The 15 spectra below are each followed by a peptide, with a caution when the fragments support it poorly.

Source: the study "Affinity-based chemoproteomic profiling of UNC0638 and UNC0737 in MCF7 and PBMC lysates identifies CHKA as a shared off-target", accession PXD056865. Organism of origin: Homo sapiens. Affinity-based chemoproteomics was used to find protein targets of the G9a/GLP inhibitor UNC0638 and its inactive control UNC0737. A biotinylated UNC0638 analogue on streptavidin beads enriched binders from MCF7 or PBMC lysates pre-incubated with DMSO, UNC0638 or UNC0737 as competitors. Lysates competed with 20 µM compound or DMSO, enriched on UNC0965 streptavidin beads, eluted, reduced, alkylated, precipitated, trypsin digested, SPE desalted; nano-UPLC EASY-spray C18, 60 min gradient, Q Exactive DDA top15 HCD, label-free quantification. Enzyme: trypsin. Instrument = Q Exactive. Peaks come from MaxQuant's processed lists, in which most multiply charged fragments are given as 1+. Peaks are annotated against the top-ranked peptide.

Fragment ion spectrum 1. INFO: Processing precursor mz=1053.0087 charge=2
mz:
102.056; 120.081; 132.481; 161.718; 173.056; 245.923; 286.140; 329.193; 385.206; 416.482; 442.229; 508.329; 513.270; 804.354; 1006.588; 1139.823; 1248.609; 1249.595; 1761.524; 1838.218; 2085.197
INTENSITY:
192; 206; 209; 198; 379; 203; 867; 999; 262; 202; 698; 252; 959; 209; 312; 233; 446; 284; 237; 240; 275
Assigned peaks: y3+ +PGR (329.193); y11+ (1248.609); b1+ +(carb)-E (173.056); b2+ +L (286.140); b3+ +V (385.206); b4+ +G (442.229); b5+ +A (513.270); E immonium (102.056); F immonium (120.081)
Top hit: (carb)-ELVGAVMNPTEVFC(cam)SVPGR [40%]
Precursor neutral mass: 2104.003 Da

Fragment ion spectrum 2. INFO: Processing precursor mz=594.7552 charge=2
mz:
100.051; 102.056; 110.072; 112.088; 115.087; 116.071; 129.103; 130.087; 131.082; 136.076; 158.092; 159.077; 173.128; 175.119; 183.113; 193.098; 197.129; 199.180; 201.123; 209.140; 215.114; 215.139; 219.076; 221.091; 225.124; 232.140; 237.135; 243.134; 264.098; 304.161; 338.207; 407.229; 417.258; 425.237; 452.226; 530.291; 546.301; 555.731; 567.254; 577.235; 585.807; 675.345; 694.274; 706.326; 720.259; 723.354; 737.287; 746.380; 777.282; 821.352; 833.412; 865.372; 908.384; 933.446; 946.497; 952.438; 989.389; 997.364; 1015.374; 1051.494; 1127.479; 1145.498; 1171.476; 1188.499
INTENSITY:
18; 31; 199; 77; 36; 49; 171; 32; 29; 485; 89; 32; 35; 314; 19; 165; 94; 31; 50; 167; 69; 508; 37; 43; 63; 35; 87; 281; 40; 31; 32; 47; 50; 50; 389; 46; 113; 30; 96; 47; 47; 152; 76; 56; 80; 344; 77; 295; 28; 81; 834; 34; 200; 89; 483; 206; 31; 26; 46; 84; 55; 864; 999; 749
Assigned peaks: y1+ +R (175.119); y2+ +G (232.140); y4+ +GY (452.226); y5+ +D (567.254); y6+ +R (723.354); b2+ +(carb)-GY (264.098); b6+ (737.287); y1-NH3+ (158.092); y2-NH3+ (215.114); y6-NH3+ (706.326); y7-NH3+ (821.352); y8-NH3+ (908.384); b6-NH3+ (720.259); b7-NH3+ (777.282); b9-NH3+ (997.364); p+ (1188.499); R-NH3 immonium (112.088); Y immonium (136.076)
Top hit: (carb)-GYSDRDGYGR [85%]
Calculated monoisotopic mass: 1187.4956 Da
Protein match: RNA-binding motif protein, X chromosome (RBMX, P38159)
Precursor neutral mass: 1187.496 Da

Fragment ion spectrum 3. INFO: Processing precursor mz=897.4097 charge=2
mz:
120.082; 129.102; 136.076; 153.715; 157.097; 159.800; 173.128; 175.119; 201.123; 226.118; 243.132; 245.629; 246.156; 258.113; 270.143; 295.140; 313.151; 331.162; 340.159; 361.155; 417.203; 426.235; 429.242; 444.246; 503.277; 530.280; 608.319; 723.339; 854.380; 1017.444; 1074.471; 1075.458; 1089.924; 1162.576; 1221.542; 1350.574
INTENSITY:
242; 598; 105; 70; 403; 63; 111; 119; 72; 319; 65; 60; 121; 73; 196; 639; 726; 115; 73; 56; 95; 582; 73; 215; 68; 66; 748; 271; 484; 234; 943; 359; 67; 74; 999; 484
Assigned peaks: y1+ +R (175.119); y2+ +A (246.156); y5+ +YAQ (608.319); y6+ +D (723.339); y7+ +M (854.380); y8+ +Y (1017.444); y9+ +G (1074.471); y10+ +F (1221.542); y11+ +E (1350.574); b1+ +(carb)-I (157.097); b3+ +SS (331.162); b4+ +I (444.246); b2-H2O+ (226.118); b3-H2O+ (313.151); b4-H2O+ (426.235); a1+ (129.102); internal SI-CO (173.128); internal SI (201.123); internal IE (243.132); F immonium (120.082); Y immonium (136.076)
Top hit: (carb)-ISSIEFGYMDYAQAR [90%]
Calculated monoisotopic mass: 1792.8090 Da
Protein match: Choline kinase alpha (CHKA, P35790)
Precursor neutral mass: 1792.805 Da

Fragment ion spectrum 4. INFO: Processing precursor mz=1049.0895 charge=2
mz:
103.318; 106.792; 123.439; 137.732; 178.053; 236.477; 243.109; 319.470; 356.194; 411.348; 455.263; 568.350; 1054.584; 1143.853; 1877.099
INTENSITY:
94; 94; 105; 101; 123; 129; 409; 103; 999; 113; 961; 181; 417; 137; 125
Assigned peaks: y10+ (1054.584); b2+ +(carb)-AQ (243.109); b3+ +L (356.194); b4+ +V (455.263); b5+ +L (568.350)
Top hit: (carb)-AQLVLVGATFPEGVGQLLNK [40%]
Precursor neutral mass: 2096.164 Da

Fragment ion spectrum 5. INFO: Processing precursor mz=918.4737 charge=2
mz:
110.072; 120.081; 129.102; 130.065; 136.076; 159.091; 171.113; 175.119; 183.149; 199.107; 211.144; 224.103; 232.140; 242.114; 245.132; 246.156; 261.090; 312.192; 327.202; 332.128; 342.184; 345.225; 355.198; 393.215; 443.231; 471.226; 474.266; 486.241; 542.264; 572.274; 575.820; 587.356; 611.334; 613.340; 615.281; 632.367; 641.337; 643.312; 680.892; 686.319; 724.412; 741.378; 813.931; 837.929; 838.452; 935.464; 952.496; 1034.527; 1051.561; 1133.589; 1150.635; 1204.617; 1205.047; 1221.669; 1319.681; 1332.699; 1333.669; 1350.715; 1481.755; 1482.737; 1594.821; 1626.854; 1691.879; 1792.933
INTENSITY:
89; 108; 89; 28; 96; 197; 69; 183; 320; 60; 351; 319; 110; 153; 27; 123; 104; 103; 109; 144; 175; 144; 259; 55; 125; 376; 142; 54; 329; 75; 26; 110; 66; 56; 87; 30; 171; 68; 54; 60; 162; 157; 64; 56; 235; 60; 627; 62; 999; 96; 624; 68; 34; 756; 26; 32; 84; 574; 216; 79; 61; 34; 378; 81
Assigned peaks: y1+ +R (175.119); y2+ +A (246.156); y3+ +V (345.225); y4+ +E (474.266); y5+ +L (587.356); y6+ +H (724.412); y7+ +N (838.452); y8+ +N (952.496); y9+ +V (1051.561); y10+ +V (1150.635); y10++ (575.820); y11+ +A (1221.669); y11++ (611.334); y12+ +E (1350.715); y13+ +M (1481.755); y13++ (741.378); y15+ +PL (1691.879); b2+ +(carb)-TP (242.114); b3+ +L (355.198); b4+ +M (486.241); b5+ +E (615.281); b6+ +A (686.319); y8-NH3+ (935.464); y12-H2O+ (1332.699); y15-NH3++ (837.929); b2-H2O+ (224.103); a3+ (327.202); internal AV (171.113); internal PL-CO (183.149); internal PL (211.144); internal LM (245.132); internal ME (261.090); internal MEA (332.128); internal PLM (342.184); internal PLME (471.226); internal PLMEA (542.264); internal PLMEAV (641.337); H immonium (110.072)
Top hit: (carb)-TPLMEAVVNNHLEVAR [85%]
Calculated monoisotopic mass: 1834.9360 Da
Protein match: Histone-lysine N-methyltransferase EHMT2 (EHMT2, Q96KQ7)
Precursor neutral mass: 1834.933 Da

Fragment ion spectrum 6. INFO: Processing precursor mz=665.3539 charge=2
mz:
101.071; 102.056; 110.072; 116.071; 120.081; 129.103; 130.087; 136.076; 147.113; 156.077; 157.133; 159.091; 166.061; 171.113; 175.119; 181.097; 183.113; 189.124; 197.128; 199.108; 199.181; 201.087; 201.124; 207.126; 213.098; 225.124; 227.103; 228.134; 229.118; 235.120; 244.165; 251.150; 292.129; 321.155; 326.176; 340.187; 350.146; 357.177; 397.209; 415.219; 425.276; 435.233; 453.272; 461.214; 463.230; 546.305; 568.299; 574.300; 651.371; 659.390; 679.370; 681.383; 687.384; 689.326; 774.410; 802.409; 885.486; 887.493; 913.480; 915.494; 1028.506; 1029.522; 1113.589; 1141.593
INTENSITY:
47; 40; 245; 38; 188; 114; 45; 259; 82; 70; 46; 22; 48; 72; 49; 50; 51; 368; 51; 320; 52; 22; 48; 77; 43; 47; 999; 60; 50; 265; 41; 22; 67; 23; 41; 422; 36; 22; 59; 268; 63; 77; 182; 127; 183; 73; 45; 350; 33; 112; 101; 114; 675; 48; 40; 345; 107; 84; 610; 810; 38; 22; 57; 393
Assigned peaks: y2+ +LG (189.124); y4+ +PE (415.219); b2+ +LD (229.118); b4+ +PH (463.230); b6+ +PE (689.326); b7+ +L (802.409); b8+ +L (915.494); b10+ +PE (1141.593); y2-H2O+ (171.113); y4-H2O+ (397.209); a2+ (201.124); a4+ (435.233); a7+ (774.410); a10+ (1113.589); internal PEL (340.187); internal DPH (350.146); internal PELL (453.272); internal PHPE (461.214); internal PHPEL (574.300); internal PELLPE (679.370); internal PHPELL (687.384); E immonium (102.056); H immonium (110.072)
Top hit: LDPHPELLPELG [99%]
Calculated monoisotopic mass: 1328.6976 Da
Protein match: Histone-lysine N-methyltransferase EHMT2 (EHMT2, Q96KQ7)
Precursor neutral mass: 1328.693 Da
Cleavage: one end was not made by the enzyme

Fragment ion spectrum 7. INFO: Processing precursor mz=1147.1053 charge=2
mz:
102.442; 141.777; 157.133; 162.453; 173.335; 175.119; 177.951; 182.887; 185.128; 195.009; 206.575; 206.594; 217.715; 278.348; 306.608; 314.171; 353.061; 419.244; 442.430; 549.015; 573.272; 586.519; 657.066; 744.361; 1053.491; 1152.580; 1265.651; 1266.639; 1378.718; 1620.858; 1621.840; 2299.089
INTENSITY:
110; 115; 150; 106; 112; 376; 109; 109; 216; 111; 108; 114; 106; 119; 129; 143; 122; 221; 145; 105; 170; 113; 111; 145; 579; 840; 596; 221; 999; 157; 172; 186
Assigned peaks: y1+ +R (175.119); y3+ +IM (419.244); y8+ (1053.491); y9+ +V (1152.580); y10+ +I (1265.651); y11+ +L (1378.718); y13+ +EI (1620.858); b2+ +AL (185.128); b3+ +E (314.171); b6+ +MGA (573.272); y6-NH3+ (744.361); a2+ (157.133)
Top hit: ALEMGAVEILIVYENLDIMR as its M+1 isotope [99%]
Calculated monoisotopic mass: 2291.1905 Da
Protein match: Eukaryotic peptide chain release factor subunit 1 (ETF1, P62495)
Precursor neutral mass: 2292.196 Da (M+1 peak)

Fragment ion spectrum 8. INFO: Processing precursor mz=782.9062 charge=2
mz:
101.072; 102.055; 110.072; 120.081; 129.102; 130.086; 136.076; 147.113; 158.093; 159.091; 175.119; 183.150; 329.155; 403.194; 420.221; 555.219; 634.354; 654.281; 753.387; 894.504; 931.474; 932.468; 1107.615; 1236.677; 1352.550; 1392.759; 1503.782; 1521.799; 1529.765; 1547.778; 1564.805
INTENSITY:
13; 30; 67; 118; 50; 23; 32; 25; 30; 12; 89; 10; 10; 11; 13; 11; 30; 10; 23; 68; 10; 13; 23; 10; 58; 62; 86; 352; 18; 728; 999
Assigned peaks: y1+ +R (175.119); y4+ +SGT (420.221); y6+ +LT (634.354); y8+ +LF (894.504); y10+ +NV (1107.615); y11+ +E (1236.677); y12+ +R (1392.759); b2+ +(carb)-ER (329.155); b7+ (931.474); y1-NH3+ (158.093); y4-NH3+ (403.194); b4-NH3+ (555.219); b5-NH3+ (654.281); p+ (1564.805); E immonium (102.055); F immonium (120.081)
Top hit: (carb)-ERENVLFLTSGTR [85%]
Calculated monoisotopic mass: 1563.8005 Da
Protein match: Ensconsin (MAP7, Q14244)
Precursor neutral mass: 1563.798 Da

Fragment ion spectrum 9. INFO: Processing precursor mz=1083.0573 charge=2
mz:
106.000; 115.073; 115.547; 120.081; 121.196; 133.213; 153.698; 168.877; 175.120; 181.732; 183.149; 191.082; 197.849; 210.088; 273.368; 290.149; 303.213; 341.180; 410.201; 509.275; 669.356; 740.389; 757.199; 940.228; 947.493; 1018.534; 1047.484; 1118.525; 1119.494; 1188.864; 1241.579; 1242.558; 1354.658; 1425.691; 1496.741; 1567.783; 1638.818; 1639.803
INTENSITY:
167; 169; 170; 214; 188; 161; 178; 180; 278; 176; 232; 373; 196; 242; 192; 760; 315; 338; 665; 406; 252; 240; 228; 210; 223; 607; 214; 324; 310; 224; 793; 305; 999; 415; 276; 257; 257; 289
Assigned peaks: y1+ +R (175.120); y2+ +K (303.213); y9+ (947.493); y11+ +YM (1241.579); y12+ +I (1354.658); y13+ +A (1425.691); y14+ +A (1496.741); y15+ +A (1567.783); y16+ +A (1638.818); b3+ +(carb)-SPI (341.180); b7+ (669.356); b8+ +A (740.389); b2-H2O+ (210.088); b4-H2O+ (410.201); b5-H2O+ (509.275)
Top hit: (carb)-SPISVAAAAIYMASQASAEKR [85%]
Calculated monoisotopic mass: 2164.0947 Da
Protein match: Transcription initiation factor IIB (GTF2B, Q00403)
Precursor neutral mass: 2164.100 Da

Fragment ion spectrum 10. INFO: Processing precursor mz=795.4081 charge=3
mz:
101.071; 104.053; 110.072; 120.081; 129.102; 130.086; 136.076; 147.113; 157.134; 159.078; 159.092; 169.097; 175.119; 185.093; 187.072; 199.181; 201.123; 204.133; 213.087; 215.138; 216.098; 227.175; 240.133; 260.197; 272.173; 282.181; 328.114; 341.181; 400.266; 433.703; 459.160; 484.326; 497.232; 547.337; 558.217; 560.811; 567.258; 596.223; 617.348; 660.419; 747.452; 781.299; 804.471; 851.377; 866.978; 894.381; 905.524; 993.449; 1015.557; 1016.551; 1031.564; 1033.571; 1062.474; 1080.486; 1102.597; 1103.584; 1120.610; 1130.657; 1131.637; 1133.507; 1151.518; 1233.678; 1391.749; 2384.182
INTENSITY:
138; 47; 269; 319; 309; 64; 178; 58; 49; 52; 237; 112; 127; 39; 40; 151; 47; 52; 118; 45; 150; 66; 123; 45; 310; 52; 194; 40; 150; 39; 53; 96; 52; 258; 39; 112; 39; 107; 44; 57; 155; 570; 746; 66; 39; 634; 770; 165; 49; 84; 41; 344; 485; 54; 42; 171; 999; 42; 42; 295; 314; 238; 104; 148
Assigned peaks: y1+ +R (175.119); y2+ +P (272.173); y3+ +K (400.266); y4+ +F (547.337); y5+ +L (660.419); y6+ +S (747.452); y7+ +G (804.471); y8+ +T (905.524); y9+ +Q (1033.571); y10+ +S (1120.610); y10++ (560.811); y11+ +L (1233.678); y11++ (617.348); y13+ +SA (1391.749); b3+ +(carb)-NDW (459.160); b4+ +H (596.223); b7+ +GGA (781.299); b8+ +I (894.381); b9+ +V (993.449); b9++ (497.232); b10+ +S (1080.486); b11+ +A (1151.518); y9-H2O+ (1015.557); y9-NH3+ (1016.551); y10-H2O+ (1102.597); y10-NH3+ (1103.584); b10-H2O+ (1062.474); b11-H2O+ (1133.507); b11-H2O++ (567.258); internal SA (159.078); internal LS (201.123); internal SQ (216.098); Q immonium (101.071); H immonium (110.072); F immonium (120.081); W immonium (159.092)
Top hit: (carb)-NDWHGGAIVSALSQTGSLFKPR [85%]
Calculated monoisotopic mass: 2383.2033 Da
Protein match: Small ribosomal subunit protein mS29 (DAP3, P51398)
Precursor neutral mass: 2383.202 Da

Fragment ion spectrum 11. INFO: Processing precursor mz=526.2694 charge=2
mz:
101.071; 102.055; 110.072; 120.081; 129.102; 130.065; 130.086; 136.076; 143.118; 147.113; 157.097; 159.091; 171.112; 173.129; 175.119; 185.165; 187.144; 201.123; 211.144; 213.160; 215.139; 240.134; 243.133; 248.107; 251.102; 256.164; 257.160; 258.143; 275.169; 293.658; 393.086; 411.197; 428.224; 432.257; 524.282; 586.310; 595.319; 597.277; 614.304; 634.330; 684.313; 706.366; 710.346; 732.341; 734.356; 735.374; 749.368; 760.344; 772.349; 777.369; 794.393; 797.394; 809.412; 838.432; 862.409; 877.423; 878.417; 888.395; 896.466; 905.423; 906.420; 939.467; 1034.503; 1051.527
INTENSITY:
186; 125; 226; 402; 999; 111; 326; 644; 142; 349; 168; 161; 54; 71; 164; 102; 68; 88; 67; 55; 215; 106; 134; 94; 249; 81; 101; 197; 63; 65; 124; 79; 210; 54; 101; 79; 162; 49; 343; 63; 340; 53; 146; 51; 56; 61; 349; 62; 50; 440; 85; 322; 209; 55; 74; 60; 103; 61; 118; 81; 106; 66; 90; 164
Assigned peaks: y1+ +K (147.113); y2+ +Q (275.169); b1+ +(carb)-I (157.097); b3+ +RD (428.224); b4+ +W (614.304); b5+ +Y (777.369); b6+ +Q (905.423); y1-NH3+ (130.086); y2-H2O+ (257.160); y2-NH3+ (258.143); y6-H2O+ (877.423); y6-NH3+ (878.417); b3-NH3+ (411.197); b4-NH3+ (597.277); b5-NH3+ (760.344); b6-NH3+ (888.395); a1+ (129.102); a4+ (586.310); a5+ (749.368); p+ (1051.527); Q immonium (101.071); Y immonium (136.076); W immonium (159.091)
Top hit: (carb)-IRDWYQK [85%]
Calculated monoisotopic mass: 1050.5247 Da
Protein match: Keratin, type I cytoskeletal 19 (KRT19, P08727)
Precursor neutral mass: 1050.524 Da

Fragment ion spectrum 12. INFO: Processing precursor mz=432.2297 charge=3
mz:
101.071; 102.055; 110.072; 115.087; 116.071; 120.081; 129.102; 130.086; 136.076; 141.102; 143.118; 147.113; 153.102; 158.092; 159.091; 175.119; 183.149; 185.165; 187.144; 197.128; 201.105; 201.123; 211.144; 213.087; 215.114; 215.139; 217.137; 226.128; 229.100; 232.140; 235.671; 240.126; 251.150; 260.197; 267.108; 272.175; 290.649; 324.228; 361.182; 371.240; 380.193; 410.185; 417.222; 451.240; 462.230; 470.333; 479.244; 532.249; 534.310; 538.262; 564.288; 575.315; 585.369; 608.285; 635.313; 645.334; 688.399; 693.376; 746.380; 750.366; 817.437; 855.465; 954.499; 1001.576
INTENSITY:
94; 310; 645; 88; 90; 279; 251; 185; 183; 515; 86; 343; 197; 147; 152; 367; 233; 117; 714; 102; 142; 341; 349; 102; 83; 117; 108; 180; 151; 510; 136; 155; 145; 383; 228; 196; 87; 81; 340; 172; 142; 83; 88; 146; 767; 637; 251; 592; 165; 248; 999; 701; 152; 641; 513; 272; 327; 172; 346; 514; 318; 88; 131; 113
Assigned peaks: y1+ +R (175.119); y2+ +G (232.140); y3+ +E (361.182); y4+ +T (462.230); y5+ +L (575.315); y6+ +I (688.399); y7+ +E (817.437); b3++ +TGR (158.092); y2-NH3+ (215.114); E immonium (102.055); Y immonium (136.076)
Top hit: TGRYEILTEGR [99%]
Calculated monoisotopic mass: 1293.6677 Da
Protein match: Titin (TTN, Q8WZ42)
Precursor neutral mass: 1293.667 Da
Cleavage: one end was not made by the enzyme

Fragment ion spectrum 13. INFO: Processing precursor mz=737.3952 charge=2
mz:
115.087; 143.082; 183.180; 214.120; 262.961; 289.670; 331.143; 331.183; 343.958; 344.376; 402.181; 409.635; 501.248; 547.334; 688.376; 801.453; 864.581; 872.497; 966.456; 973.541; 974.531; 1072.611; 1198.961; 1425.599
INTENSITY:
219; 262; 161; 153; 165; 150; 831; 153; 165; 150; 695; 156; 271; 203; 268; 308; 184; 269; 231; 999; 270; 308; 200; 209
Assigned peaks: y6+ (688.376); y7+ +L (801.453); y8+ +A (872.497); y9+ +T (973.541); y10+ +V (1072.611); b1+ +(carb)-V (143.082); b3+ +MG (331.143); b4+ +A (402.181); b5+ +V (501.248); a1+ (115.087)
Top hit: (carb)-VMGAVTALSQALNR [90%]
Calculated monoisotopic mass: 1472.7769 Da
Protein match: NF-kappa-B inhibitor-like protein 1 (NFKBIL1, Q9UBC1)
Precursor neutral mass: 1472.776 Da

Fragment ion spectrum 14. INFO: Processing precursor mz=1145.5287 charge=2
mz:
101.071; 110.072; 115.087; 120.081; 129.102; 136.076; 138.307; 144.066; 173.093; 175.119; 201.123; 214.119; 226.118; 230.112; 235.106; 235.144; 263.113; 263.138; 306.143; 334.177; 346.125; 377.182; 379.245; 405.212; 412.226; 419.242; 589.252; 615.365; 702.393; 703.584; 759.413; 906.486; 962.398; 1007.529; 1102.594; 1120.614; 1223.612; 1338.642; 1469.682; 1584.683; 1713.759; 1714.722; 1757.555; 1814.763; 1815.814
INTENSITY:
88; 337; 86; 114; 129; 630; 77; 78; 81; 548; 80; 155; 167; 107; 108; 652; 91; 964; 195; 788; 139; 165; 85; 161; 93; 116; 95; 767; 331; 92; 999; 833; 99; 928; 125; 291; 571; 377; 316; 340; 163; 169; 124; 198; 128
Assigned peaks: y1+ +R (175.119); y3+ +LM (419.242); y5+ +PV (615.365); y6+ +S (702.393); y7+ +G (759.413); y8+ +F (906.486); y9+ +T (1007.529); y10+ +L (1120.614); y11+ +C (1223.612); y12+ +D (1338.642); y13+ +M (1469.682); y15+ +ED (1713.759); b2+ +VY (263.138); b3+ +A (334.177); b4+ +A (405.212); y10-H2O+ (1102.594); a2+ (235.144); internal AT (173.093); internal AAA (214.119); internal YA (235.106); internal YAA (306.143); internal TED (346.125); internal YAAA (377.182); F immonium (120.081); Y immonium (136.076)
Top hit: VYAAATEDMDCLTFGSPVLMR [99%]
Calculated monoisotopic mass: 2289.0480 Da
Protein match: Flap endonuclease 1 (FEN1, P39748)
Precursor neutral mass: 2289.043 Da

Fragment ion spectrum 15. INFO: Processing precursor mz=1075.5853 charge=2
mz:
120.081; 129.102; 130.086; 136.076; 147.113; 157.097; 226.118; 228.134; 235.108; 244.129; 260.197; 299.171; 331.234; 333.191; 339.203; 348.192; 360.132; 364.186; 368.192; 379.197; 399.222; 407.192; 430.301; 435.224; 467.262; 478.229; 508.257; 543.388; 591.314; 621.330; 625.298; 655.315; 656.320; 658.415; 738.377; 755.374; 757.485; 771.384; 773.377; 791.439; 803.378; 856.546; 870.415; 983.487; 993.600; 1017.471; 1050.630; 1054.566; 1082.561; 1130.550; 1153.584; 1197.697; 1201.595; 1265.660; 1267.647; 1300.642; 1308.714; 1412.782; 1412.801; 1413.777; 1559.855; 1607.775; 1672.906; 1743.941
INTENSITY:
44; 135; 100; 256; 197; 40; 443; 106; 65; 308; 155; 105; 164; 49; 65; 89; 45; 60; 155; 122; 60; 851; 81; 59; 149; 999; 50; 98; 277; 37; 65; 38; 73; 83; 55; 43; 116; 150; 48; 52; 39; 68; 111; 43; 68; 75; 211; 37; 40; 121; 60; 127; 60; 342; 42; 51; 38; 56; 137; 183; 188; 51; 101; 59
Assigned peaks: y1+ +K (147.113); y2+ +L (260.197); y3+ +A (331.234); y4+ +V (430.301); y5+ +I (543.388); y6+ +D (658.415); y7+ +V (757.485); y8+ +V (856.546); y9+ +H (993.600); y10+ +G (1050.630); y11+ +F (1197.697); y13+ +SQ (1412.782); y14+ +F (1559.855); b2+ +(carb)-SL (244.129); b3+ +Y (407.192); b4+ +A (478.229); b5+ +L (591.314); b6+ +F (738.377); b14+ (1607.775); y1-H2O+ (129.102); y1-NH3+ (130.086); b2-H2O+ (226.118); a3+ (379.197); internal YA (235.108); internal LYA (348.192); internal DIVA (399.222); F immonium (120.081); Y immonium (136.076)
Top hit: (carb)-SLYALFSQFGHVVDIVALK [90%]
Calculated monoisotopic mass: 2149.1572 Da
Protein match: U2 small nuclear ribonucleoprotein B'' (SNRPB2, P08579)
Precursor neutral mass: 2149.156 Da